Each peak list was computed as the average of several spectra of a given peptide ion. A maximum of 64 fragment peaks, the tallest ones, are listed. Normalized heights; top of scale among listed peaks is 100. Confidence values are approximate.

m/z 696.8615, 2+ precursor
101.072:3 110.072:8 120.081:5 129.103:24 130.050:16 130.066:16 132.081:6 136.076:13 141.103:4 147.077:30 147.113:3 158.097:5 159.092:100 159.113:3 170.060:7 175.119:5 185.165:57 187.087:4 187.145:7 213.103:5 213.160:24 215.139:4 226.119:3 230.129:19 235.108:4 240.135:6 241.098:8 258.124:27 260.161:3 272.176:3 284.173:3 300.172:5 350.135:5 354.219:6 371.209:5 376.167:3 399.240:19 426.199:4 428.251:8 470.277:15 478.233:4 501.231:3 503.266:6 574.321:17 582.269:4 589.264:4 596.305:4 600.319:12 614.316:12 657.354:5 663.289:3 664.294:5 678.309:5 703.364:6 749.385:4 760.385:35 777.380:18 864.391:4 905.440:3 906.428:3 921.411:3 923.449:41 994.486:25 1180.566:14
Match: VIWAYGEKEGLQ (high)
PTMs: none
Monoisotopic mass: 1391.7085 Da
Matched intensity: 69%
From protein: Bifunctional polymyxin resistance protein ArnA (arnA, P77398)
Location: 473-484
Protein's organism: Escherichia coli
Peak assignments: imm Q 101.072 | y1-NH3 130.050 | imm Y 136.076 | y1 147.077 | imm W 159.092 | a2 185.165 | b2 213.160 | int. WA-CO 230.129 | int. AY 235.108 | int. WA 258.124 | y2 260.161 | int. IW-CO 272.176 | int. IW 300.172 | int. YGE 350.135 | int. IWA 371.209 | b3 399.240 | int. KEGL 428.251 | b4 470.277 | int. YGEK 478.233 | y5 574.321 | y10-NH3++ 582.269 | y6 703.364 | y7 760.385 | y8-H2O 905.440 | y8-NH3 906.428 | y8 923.449 | y9 994.486 | y10 1180.566

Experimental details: The origin of the sample is Escherichia coli. MS/MS fragmentation: HCD.